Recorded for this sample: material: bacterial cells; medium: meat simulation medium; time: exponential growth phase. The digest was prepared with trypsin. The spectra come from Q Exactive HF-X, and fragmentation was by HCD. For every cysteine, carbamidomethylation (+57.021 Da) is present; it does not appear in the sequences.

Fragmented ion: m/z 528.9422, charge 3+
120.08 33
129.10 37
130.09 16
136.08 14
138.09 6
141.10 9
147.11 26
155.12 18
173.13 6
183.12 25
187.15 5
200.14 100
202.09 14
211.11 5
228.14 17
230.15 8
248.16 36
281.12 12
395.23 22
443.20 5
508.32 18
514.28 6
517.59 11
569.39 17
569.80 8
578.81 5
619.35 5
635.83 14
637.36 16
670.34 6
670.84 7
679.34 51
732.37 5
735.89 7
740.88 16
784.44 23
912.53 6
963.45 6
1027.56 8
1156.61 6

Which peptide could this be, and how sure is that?
NLSNEDKFELFTK
Probability: 0.99
Lower-ranked matches: nothing close

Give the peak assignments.
immonium F	120.08
y1-H2O	129.10
y1-NH3	130.09
y1	147.11
a2	200.14
internal-SN	202.09
b2-NH3	211.11
b2	228.14
y2-H2O	230.15
y2	248.16
y3	395.23
y4	508.32
y8++	514.28
y9-H2O++	569.80
y9++	578.81
y5-H2O	619.35
y10++	635.83
y5	637.36
y11-H2O++	670.34
y11-H2O++ isotope	670.84
y11++	679.34
y12++	735.89
y6	784.44
y7	912.53
y8	1027.56
y9	1156.61

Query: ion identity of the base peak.
What appears at m/z 200.14 is a2, namely the first 2 residues (NL), charge 1+, minus CO.

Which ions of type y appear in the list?
y1, y2, y3, y4, y5, y6, y7, y8, y9, y10, y11 and y12.

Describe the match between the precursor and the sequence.
theoretical_mz=528.9350; error=+13.6 ppm.

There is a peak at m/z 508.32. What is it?
The peak at m/z 508.32 comes from y4, that is, the last 4 residues (LFTK), charge 1+.